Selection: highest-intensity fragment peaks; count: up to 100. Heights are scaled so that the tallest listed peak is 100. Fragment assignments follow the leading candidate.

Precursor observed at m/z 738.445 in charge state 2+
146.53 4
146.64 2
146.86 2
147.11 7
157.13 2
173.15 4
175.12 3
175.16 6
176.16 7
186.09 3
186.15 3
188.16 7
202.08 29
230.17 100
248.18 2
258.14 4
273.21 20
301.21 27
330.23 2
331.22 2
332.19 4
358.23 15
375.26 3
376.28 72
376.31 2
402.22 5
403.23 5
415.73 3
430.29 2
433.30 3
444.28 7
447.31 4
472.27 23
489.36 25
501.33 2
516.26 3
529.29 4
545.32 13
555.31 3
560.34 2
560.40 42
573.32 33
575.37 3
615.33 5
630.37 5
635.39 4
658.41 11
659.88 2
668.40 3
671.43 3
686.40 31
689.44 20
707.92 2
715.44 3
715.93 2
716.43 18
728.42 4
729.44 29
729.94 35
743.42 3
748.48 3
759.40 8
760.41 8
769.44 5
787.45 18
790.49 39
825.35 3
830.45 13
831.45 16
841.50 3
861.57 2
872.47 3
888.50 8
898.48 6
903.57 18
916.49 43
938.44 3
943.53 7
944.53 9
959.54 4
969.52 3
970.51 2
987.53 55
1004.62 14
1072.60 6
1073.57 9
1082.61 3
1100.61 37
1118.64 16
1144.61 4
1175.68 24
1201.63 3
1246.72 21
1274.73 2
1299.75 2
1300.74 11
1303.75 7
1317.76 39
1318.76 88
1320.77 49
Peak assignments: {"230.17": "intact tag", "376.28": "y1", "987.53": "b8", "916.49": "b7", "560.40": "y3", "790.49": "y5", "1100.61": "b9", "729.94": "p-NH3(2+)", "573.32": "b4", "686.40": "b5", "729.44": "p-H2O(2+)", "301.21": "b1", "489.36": "y2", "1175.68": "y9", "472.27": "b3", "273.21": "a1", "689.44": "y4", "903.57": "y6", "787.45": "b6", "358.23": "b2", "1004.62": "y7", "545.32": "a4", "658.41": "a5", "888.50": "a7", "444.28": "a3", "898.48": "b7-H2O", "769.44": "b6-H2O", "959.54": "a8", "668.40": "b5-H2O", "1082.61": "b9-H2O", "969.52": "b8-H2O", "671.43": "y4-H2O", "555.31": "b4-H2O", "330.23": "a2", "970.51": "b8-NH3"}
Best match: (tmt)-AGNTLTEAIK(tmt) (almost certain, 99%)
Calculated monoisotopic mass: 1474.8761 Da; Bonds covered: 9 of 9; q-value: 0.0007; Neutral mass: 1474.875 Da

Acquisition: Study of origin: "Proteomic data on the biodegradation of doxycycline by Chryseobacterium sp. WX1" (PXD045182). In terms of species, the sample is from Chryseobacterium sp. P567. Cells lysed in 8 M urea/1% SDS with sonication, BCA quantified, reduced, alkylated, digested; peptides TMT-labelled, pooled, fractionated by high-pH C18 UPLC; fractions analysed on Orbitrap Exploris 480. Sample details: strain: WX1; material: cells; time: 24 h; medium: doxycycline degradation medium. Proteolytic enzyme: trypsin. Spectra were recorded on Orbitrap Exploris 480 using HCD fragmentation.